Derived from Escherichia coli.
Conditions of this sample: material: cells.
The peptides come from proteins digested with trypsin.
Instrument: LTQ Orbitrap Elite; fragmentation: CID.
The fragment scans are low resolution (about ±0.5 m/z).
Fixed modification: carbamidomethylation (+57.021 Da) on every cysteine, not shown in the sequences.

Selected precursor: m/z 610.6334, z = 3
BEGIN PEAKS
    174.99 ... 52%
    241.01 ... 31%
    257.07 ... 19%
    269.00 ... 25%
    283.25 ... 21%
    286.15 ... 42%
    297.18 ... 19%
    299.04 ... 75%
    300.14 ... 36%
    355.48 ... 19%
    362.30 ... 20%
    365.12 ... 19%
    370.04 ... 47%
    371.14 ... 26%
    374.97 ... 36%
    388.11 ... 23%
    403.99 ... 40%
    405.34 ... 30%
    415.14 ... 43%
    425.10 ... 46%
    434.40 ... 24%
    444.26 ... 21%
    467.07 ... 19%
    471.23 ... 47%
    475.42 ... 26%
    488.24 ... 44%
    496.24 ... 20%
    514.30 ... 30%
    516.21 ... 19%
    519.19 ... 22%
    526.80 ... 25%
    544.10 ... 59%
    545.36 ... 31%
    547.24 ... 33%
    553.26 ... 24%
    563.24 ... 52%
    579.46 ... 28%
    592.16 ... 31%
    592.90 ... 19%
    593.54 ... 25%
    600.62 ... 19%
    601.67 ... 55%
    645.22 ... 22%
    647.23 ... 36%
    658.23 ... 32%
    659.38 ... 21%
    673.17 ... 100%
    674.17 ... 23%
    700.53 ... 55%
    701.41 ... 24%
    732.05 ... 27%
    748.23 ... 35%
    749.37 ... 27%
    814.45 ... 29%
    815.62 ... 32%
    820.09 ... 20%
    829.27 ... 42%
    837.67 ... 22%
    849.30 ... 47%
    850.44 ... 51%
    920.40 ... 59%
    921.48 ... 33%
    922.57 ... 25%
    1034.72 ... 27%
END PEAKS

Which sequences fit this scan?
REEEEQQQRELAER
Probability: 98%
Runners-up: none

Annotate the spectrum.
m/z 174.99: y1
m/z 269.00: b2-NH3
m/z 286.15: b2
m/z 374.97: y3
m/z 405.34: b9+++
m/z 415.14: b3
m/z 488.24: y4
m/z 544.10: b4
m/z 579.46: y9++
m/z 645.22: a5
m/z 673.17: b5
m/z 674.17: b5 13C
m/z 837.67: y13++

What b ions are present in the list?
b2, b3, b4, b5 and b9.

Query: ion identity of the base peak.
Identity of m/z 673.17: b5 - the first 5 residues (REEEE), charge 1+.